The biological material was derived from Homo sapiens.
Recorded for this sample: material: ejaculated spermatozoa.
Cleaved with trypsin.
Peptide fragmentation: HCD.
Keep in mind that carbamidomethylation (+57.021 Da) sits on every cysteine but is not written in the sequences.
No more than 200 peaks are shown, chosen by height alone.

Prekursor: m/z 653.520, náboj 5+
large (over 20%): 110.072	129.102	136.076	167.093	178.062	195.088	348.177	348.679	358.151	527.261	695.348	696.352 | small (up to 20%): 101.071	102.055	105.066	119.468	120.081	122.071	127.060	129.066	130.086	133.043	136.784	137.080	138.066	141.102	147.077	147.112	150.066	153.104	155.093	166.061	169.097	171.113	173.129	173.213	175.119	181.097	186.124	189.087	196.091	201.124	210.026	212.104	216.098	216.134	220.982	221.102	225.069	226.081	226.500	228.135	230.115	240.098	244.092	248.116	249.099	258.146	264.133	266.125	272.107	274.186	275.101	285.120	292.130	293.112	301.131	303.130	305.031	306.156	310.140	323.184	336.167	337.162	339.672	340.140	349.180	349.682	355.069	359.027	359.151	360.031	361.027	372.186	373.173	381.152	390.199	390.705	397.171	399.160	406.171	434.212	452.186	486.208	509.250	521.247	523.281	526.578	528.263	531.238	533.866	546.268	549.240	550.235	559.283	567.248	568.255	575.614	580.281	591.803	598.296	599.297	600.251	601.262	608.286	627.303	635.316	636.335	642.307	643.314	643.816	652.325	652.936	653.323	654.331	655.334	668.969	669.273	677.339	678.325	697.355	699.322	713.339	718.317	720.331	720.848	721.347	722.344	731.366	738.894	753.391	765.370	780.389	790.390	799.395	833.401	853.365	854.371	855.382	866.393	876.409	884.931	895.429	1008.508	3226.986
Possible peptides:
#1 GHYQNVVEVREEHSSKVQTSLCPAHQDK via the M+1 peak [0.90]
Intensity explained: 70%; Measured neutral mass: 3262.564 Da (M+1 peak)
Peak identities:
- 101.071: imm(Q)
- 102.055: imm(E)
- 110.072: imm(H)
- 129.102: y1-H2O
- 130.086: y1-NH3
- 133.043: imm(C(cam))
- 136.076: imm(Y)
- 137.080: imm(Y) M+1
- 141.102: PA-CO internal
- 147.112: y1
- 167.093: a2
- 169.097: PA internal
- 173.129: SL-CO internal
- 189.087: TS internal
- 195.088: b2
- 196.091: b2 M+1
- 201.124: SL internal
- 212.104: QT-H2O internal
- 216.098: QD-CO internal
- 216.134: SK internal
- 228.135: VQ internal
- 230.115: QT internal
- 244.092: QD internal
- 264.133: y4++
- 266.125: HQ internal
- 292.130: YQ internal
- 301.131: HY internal
- 306.156: PAH internal
- 337.162: AHQ internal
- 340.140: b3-H2O
- 348.177: y6++
- 348.679: y6++ M+1
- 349.180: y6++ M+2
- 349.682: y6++ M+3
- 358.151: b3
- 359.151: b3 M+1
- 372.186: y3-H2O
- 373.173: y3-NH3
- 381.152: HQD internal
- 390.199: y3
- 406.171: YQN internal
- 434.212: PAHQ internal
- 452.186: AHQD internal
- 486.208: b4
- 509.250: y4-H2O
- 527.261: y4
- 528.263: y4 M+1
- 549.240: PAHQD internal
- 580.281: y5-H2O
- 591.803: b10++
- 598.296: y5
- 599.297: y5 M+1
- 600.251: b5
- 627.303: b16+++
- 653.323: parent^5
- 677.339: y6-H2O
- 678.325: y6-NH3
- 695.348: y6
- 696.352: y6 M+1
- 697.355: y6 M+2
- 699.322: b6
- 720.848: b12++
- 721.347: b12++ M+1
- 876.409: b15++